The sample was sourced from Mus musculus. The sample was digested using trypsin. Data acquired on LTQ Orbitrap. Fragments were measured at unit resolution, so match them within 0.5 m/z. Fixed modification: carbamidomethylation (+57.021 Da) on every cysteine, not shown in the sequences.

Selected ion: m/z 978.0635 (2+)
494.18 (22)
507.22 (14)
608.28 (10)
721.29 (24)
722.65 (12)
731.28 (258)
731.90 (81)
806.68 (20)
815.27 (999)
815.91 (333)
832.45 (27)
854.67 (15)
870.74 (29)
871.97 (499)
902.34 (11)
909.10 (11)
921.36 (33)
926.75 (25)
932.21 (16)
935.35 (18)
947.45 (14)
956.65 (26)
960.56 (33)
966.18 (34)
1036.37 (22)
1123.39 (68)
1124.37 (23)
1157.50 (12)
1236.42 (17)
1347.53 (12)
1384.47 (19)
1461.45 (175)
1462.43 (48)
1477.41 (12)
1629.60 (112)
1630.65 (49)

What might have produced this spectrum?
LVLPAPQISDAELQEVVK[Label:13C(6)]
How sure: high

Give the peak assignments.
871.97 → y(16) 2+
815.91 → y(15) 2+
731.28 → y(13) 2+
1461.45 → y(13)
1629.60 → y(15)
1123.39 → y(10)
1630.65 → y(15) isotope
1462.43 → y(13) isotope
921.36 → y(8)
832.45 → b(8)
721.29 → y(6)
1124.37 → y(10) isotope
1036.37 → y(9)
494.18 → b(5)
902.34 → b(9)-NH3
608.28 → y(5)

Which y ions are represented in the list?
y5, y6, y8, y9, y10, y13, y15 and y16.